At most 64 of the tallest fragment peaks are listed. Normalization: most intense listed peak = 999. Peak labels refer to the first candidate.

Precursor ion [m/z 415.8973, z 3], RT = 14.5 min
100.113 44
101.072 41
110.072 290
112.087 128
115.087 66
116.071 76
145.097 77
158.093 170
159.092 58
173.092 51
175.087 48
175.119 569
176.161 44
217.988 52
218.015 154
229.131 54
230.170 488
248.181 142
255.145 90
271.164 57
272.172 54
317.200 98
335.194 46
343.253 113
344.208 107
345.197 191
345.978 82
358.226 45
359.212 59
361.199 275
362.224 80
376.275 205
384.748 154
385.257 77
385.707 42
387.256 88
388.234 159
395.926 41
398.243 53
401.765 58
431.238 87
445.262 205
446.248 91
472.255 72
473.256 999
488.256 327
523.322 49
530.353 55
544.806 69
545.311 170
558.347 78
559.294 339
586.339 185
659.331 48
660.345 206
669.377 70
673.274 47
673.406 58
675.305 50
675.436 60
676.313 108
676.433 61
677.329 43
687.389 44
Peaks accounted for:
| m/z | ion |
|---|---|
| 175.12 | y1 |
| 431.24 | y4 |
| 488.26 | y5 |
| 559.29 | y6 |
| 660.35 | y7 |
| 345.20 | b1 |
| 473.26 | b2 |
| 586.34 | b3 |
| 687.39 | b4 |
| 158.09 | y1-NH3 |
| 229.13 | y2-NH3 |
| 669.38 | b4-H2O |
| 317.20 | a1 |
| 445.26 | a2 |
| 558.35 | a3 |
| 145.10 | internal TA-CO |
| 173.09 | internal TA |
| 101.07 | Imm-Q |
| 112.09 | Imm-R-NH3 |
| 230.17 | intact tag |
Sequences that fit: {"[TMT6plex]-DQITAGNAAR": "confident"}
Mods: a TMT 6/10/11-plex tag on the N-terminus
Monoisotopic mass: 1244.6676 Da
Precursor mass error: +2.0 ppm
Cleavages seen: 7 of 9
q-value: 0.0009
Protein: Bifunctional phosphoribosylaminoimidazole carboxylase/phosphoribosylaminoimidazole succinocarboxamide synthetase (Paics, P51583)
Neutral mass: 1244.670 Da
Stretches of unproven order: N7-A9

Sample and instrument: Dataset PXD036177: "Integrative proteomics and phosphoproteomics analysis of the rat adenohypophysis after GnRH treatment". Origin (species): Rattus norvegicus. Proteolytic enzyme: trypsin. Instrument: Q Exactive HF, HCD.